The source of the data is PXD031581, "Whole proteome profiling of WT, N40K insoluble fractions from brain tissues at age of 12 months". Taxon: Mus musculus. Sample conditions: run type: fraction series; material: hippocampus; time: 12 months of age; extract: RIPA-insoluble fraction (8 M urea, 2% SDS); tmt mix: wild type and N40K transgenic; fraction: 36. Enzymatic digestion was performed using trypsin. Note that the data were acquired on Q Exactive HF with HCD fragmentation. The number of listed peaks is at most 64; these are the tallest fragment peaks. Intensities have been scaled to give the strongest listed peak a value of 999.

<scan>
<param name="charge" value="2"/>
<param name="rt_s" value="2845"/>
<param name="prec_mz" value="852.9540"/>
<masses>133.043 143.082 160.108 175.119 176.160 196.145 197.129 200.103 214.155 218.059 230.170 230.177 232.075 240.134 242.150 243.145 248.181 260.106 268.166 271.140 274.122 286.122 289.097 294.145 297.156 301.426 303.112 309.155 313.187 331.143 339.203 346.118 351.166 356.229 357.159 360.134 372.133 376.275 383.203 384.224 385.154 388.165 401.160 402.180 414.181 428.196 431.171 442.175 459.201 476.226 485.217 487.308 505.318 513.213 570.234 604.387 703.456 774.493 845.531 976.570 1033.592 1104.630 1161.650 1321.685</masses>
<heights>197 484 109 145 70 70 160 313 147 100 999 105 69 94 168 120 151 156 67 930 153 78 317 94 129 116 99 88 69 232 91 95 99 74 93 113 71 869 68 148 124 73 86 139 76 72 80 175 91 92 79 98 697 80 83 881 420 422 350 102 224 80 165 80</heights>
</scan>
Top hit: AAQLC[Carbamidomethyl]GAGMAAVVEK[TMT6plex] - 0.99
Formula: C69[13C]4H126N19[15N]O22S2 | Bond coverage: 13 of 14 | From protein: Hexokinase-1 (Hk1, P17710) | Organism: Mus musculus | Measured neutral mass: 1703.893 Da | Residues whose order the peaks leave open: none
Fragment assignments: imm C(cam) (133.043), b2 (143.082), AQ internal (200.103), QL-CO internal (214.155), C[Carbamidomethyl]G internal (218.059), intact tag (230.170), QL internal (242.150), a3 (243.145), AGM internal (260.106), b3 (271.140), LC[Carbamidomethyl] internal (274.122), C[Carbamidomethyl]GA internal (289.097), AQL internal (313.187), LC[Carbamidomethyl]G internal (331.143), C[Carbamidomethyl]GAG internal (346.118), a4 (356.229), y1 (376.275), b4 (384.224), QLC[Carbamidomethyl] internal (402.180), QLC[Carbamidomethyl]G internal (459.201), y2-H2O (487.308), y2 (505.318), y3 (604.387), y4 (703.456), y5 (774.493), y6 (845.531), y7 (976.570), y8 (1033.592), y9 (1104.630), y10 (1161.650), y11 (1321.685)